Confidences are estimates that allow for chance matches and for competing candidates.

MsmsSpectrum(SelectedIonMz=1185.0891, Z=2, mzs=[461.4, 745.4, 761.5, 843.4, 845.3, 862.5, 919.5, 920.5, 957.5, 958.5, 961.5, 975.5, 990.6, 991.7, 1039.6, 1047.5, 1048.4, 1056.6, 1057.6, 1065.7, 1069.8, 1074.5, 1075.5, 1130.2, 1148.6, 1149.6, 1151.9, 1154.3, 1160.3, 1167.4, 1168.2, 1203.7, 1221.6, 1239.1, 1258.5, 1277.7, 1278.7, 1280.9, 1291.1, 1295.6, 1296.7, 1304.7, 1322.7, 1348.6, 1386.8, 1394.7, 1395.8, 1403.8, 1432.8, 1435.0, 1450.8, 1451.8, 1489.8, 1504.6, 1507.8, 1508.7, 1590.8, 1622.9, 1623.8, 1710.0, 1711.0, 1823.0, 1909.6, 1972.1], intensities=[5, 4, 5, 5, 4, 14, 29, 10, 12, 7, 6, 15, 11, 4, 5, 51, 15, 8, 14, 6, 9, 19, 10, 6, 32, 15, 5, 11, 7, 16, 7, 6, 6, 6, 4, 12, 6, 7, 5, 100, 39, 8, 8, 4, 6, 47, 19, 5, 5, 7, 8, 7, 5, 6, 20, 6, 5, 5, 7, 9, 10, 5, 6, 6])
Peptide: VNGFELSDIVFTGAGTNDANISK, probability 0.99
Mods: none; Molecular formula: C103H161N27O37; Theoretical neutral mass: 2368.1547 Da; Intensity explained: 78%; Bond coverage: 11 of 22; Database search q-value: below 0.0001; Stretches of unproven order: V1-E5, D8-I9, G15-T16, N17-A19, N20-K23
Annotation: y4 461.4, y7 +NDA 761.5, y9 +GT 919.5, y10 +A 990.6, y11 +G 1047.5, y12 +T 1148.6, y13 +F 1295.6, y14 +V 1394.7, y16 +DI 1622.9, y17 +S 1710.0, y18 +L 1823.0, b9 975.5, b10 +V 1074.5, b11 +F 1221.6, b12 +T 1322.7, b14 +GA 1450.8, y13-H2O 1277.7, y15-H2O++ 745.4, y21-H2O++ 1069.8, b8-NH3 845.3, b9-H2O 957.5, b10-H2O 1056.6, b10-NH3 1057.6, b11-H2O 1203.7, b12-H2O 1304.7, b14-H2O 1432.8, b16-H2O 1590.8, y8 or b8 862.5, y15 or b15 1507.8, y9 M+1 920.5, y10 M+1 991.7, y11 M+1 1048.4, b10 M+1 1075.5, y12 M+1 1149.6, y13 M+1 1296.7, y14 M+1 1395.8, b14 M+1 1451.8, y17 M+1 1711.0

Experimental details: Organisms in this study: Bathymodiolus thermophilus and Bathymodiolus azoricus. Sample details: material: gill tissue. The sample was digested using trypsin. Fragment tolerance: 0.5 m/z.